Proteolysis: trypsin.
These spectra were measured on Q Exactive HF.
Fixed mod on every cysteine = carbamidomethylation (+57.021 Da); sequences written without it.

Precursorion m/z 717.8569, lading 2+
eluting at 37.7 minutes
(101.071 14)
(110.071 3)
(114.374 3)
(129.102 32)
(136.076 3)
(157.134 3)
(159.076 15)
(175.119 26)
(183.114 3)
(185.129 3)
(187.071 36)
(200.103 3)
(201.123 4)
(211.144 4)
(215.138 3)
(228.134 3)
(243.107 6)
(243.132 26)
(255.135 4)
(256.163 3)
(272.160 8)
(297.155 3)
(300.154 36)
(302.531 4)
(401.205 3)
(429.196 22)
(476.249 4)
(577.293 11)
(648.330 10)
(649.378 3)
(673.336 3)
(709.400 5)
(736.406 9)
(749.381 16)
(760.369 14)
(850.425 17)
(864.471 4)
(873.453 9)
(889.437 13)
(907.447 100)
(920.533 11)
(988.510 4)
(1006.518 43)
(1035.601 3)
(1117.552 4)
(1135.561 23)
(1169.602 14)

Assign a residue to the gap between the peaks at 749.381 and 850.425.
The peaks are 101.044 apart, matching threonine (T) with residue mass 101.048.

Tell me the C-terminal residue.
Arginine [R].

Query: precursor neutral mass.
Taking the proton mass 1.00728 off the m/z and then multiplying by 2 gives 1433.699 Da.

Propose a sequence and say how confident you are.
DALEVGTTATTAER
Reliability: confident, 99%
Also possible: n/a

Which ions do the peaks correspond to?
157.134 internal AL-CO, 159.076 a2+, 175.119 y1+, 185.129 internal AL, 187.071 b2+, 215.138 internal LE-CO, 243.132 internal LE, 272.160 a3+, 300.154 b3+, 401.205 a4+, 429.196 b4+, 476.249 y4+, 577.293 y5+, 648.330 y6+, 749.381 y7+, 850.425 y8+, 889.437 y9-H2O+, 907.447 y9+, 988.510 y10-H2O+, 1006.518 y10+, 1117.552 y11-H2O+, 1135.561 y11+

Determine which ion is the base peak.
Ion y9+ is the peak at m/z 907.447: the last 9 residues (GTTATTAER), charge 1+.